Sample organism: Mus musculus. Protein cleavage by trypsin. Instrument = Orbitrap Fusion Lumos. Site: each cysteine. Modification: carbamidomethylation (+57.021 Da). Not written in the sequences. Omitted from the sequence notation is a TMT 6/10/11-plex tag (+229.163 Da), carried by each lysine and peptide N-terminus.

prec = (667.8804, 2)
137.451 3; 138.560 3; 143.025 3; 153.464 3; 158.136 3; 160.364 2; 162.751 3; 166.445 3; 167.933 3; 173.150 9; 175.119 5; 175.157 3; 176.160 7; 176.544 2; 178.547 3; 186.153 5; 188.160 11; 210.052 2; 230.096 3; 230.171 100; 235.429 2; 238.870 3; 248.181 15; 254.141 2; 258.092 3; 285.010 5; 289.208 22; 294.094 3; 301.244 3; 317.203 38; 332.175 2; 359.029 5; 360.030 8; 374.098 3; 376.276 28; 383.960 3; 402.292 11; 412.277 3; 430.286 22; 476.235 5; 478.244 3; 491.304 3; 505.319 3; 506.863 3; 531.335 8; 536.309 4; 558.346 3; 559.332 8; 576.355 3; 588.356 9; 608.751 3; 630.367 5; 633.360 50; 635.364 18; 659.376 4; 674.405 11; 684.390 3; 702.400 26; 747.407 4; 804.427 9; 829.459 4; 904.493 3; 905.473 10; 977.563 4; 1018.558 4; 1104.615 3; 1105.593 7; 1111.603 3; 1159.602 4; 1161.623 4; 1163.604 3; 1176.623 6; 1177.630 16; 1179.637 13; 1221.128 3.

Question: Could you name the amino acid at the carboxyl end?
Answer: Lysine, symbol K.

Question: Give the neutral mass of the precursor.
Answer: 1333.746 Da. Working: subtract the proton mass 1.00728 from the m/z, then multiply by 2.

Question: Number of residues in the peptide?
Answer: A total of 8 residues.

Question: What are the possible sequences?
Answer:
1) SLTGSHM(ox)K (0.99)

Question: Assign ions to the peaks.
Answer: 376.276 [y_1] | 747.407 [y_4] | 804.427 [y_5] | 905.473 [y_6] | 1018.558 [y_7] | 317.203 [b_1] | 430.286 [b_2] | 531.335 [b_3] | 588.356 [b_4] | 412.277 [b_2-H2O] | 289.208 [a_1] | 402.292 [a_2] | 230.171 [tag ion]
Another precursor seems to contribute: SLEAQAEK (2+), giving 505.319 [y_2] | 559.332 [b_3] | 576.355 [y_3] | 630.367 [b_4] | 829.459 [b_6] | 904.493 [y_6]